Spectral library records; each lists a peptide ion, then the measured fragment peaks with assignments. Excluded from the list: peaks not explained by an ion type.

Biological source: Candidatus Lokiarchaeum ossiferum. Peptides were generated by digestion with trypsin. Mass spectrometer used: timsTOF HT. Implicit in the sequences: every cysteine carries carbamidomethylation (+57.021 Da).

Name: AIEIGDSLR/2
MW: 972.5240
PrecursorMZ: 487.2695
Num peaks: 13
286.176 1 a3
296.158 1 b3-H2O
314.170 9 b3
358.211 2 y3-NH3
375.235 18 y3
490.259 8 y4
529.275 8 y5-H2O
530.258 2 y5-NH3
547.284 69 y5
643.340 2 y6-NH3
660.367 61 y6
771.401 14 y7-H2O
789.413 100 y7
Estimated probability: 0.99